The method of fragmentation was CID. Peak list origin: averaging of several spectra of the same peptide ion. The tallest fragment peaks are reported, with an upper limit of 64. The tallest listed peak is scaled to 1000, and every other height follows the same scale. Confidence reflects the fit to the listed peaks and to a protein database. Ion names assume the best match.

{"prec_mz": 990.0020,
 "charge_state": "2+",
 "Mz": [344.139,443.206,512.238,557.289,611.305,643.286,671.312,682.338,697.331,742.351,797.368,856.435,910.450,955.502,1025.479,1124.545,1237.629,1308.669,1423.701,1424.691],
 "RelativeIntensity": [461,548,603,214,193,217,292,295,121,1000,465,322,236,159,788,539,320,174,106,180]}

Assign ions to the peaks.
512.238 is y(4); 611.305 is y(5) +V; 682.338 is y(6) +A; 797.368 is y(7) +D; 910.450 is y(8) +L; 1025.479 is y(9) +D; 1124.545 is y(10) +V; 1237.629 is y(11) +L; 1308.669 is y(12) +A; 1423.701 is y(13) +D; 344.139 is b(3) +DVE; 443.206 is b(4) +V; 671.312 is b(6) +LD; 742.351 is b(7) +A; 1424.691 is y(13) isotope

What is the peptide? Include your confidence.
DVEVLDALVDLDAVSSYR
Certainty: near certain, 99%
Could also be: -

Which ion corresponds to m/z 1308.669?
m/z 1308.669 is labelled y(12), which refers to the last 12 residues (ALVDLDAVSSYR), charge 1+.

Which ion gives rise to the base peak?
Ion: b(7). m/z: 742.351. Corresponds to the first 7 residues (DVEVLDA), charge 1+.

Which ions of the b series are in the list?
b3, b4, b6 and b7.

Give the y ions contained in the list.
y4, y5, y6, y7, y8, y9, y10, y11, y12 and y13.